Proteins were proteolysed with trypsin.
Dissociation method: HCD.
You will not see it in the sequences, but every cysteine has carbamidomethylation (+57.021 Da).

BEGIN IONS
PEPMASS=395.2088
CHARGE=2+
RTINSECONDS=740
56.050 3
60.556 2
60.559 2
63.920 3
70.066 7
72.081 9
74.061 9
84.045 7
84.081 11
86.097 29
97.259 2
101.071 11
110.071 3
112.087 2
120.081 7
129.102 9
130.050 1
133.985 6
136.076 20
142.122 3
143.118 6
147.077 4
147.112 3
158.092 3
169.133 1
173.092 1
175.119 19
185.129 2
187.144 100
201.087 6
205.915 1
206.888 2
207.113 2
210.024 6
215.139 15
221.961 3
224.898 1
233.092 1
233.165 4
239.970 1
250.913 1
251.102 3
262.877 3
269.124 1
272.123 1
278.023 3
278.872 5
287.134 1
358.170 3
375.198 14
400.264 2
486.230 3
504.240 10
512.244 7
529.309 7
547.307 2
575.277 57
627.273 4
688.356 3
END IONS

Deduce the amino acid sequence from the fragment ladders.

Neutral mass 788.403 Da (precursor m/z 395.2088, 2+).

The y ions, taken from the C-terminus, build up from water plus a proton (19.018):
y1 175.119: +156.101 = R
y3 375.198: +200.079 = a gap, perhaps A + E
y4 504.240: +129.042 = E
y5 575.277: +71.037 = A
y6 688.356: +113.079 = L/I
The whole peptide (MH+) lies 101.05 above the last y ion, matching T

The steps fix TLAE<gap 200.079>R, where a mass stands for residues that they leave open. L stands for leucine or isoleucine, which have the same mass.

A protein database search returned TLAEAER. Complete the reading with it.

The gap of 200.079 is AE, calculated 200.080.
The whole peptide comes to 788.403 Da, against 788.403 measured.

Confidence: almost certain, 99%
What each peak is: a1 74.061 | immonium E-H2O 84.045 | immonium L/I 86.097 | immonium R-NH3 112.087 | y1-NH3 158.092 | AE-CO internal 173.092 | y1 175.119 | LA internal 185.129 | a2 187.144 | AE internal 201.087 | b2 215.139 | AEA internal 272.123 | y2-NH3 287.134 | y3-NH3 358.170 | y3 375.198 | y4-H2O 486.230 | y4 504.240 | y5 575.277 | y6 688.356